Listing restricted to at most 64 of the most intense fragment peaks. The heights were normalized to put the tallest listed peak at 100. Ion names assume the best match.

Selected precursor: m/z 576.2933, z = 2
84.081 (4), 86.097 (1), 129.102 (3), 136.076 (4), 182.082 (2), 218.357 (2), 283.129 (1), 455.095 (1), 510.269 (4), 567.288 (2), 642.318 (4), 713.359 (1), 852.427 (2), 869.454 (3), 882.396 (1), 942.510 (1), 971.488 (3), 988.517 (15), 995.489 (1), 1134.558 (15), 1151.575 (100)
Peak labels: y(1) +Y 182.082; y(2) +T 283.129; y(4) +AR 510.269; y(7) +NEE 882.396; y(8) +L 995.489; b(5) 642.318; b(6) +A 713.359; b(7) +R 869.454; b(7)-NH3 852.427; precursor-H2O²⁺ 567.288; precursor 1151.575; immonium L/I 86.097; immonium Y 136.076
Possible identities:
1. RLNEEARTY, 0.99
Mods: none
Elemental formula: C48H78N16O17
Calculated mass: 1150.5731 Da
Bond coverage: 6 of 8
From protein: Mitogen-activated protein kinase kinase kinase 6 (MAP3K6, O95382)
Measured neutral mass: 1150.572 Da

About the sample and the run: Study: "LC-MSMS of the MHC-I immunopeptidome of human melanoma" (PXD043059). The sample material stems from Homo sapiens. No protease digestion was performed before the peptides were measured. The mass spectrometer used for acquisition was orbitrap.